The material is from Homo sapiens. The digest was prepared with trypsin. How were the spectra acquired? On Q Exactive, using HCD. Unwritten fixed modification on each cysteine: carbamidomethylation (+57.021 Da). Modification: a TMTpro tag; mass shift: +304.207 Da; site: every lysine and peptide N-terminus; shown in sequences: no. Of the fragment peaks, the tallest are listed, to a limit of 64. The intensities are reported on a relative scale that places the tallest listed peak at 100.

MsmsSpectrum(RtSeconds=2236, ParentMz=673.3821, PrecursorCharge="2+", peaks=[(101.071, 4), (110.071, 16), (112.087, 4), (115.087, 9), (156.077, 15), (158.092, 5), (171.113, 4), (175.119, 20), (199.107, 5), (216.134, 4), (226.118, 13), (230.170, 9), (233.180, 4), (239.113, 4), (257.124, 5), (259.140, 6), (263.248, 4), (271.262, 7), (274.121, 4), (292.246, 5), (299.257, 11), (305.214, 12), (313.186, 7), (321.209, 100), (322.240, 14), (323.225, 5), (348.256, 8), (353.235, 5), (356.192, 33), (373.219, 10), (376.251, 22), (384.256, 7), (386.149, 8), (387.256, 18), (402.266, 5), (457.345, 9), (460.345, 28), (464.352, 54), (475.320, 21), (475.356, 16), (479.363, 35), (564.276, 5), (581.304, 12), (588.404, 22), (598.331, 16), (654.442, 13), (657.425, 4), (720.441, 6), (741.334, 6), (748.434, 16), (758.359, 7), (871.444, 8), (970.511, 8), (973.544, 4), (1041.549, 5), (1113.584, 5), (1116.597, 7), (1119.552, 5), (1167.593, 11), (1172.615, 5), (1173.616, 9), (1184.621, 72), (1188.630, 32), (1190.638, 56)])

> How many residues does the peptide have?
Peptide length = 9 residues.

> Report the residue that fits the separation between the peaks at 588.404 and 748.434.
Gap 160.030: cysteine (C) with carbamidomethylation, residue mass 160.031.

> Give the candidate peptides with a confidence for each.
AVLCPQPTR (0.99)

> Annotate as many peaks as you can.
175.119 [y1], 373.219 [y3], 598.331 [y5], 758.359 [y6], 871.444 [y7], 970.511 [y8], 376.251 [b1], 475.320 [b2], 588.404 [b3], 748.434 [b4], 973.544 [b6], 158.092 [y1-NH3], 259.140 [y2-NH3], 356.192 [y3-NH3], 581.304 [y5-NH3], 741.334 [y6-NH3], 348.256 [a1], 720.441 [a4], 386.149 [internal CPQ], 101.071 [imm Q], 112.087 [imm R-NH3], 305.214 [cleaved tag]

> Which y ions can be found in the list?
y1, y3, y5, y6, y7 and y8.

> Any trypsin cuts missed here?
No site was missed.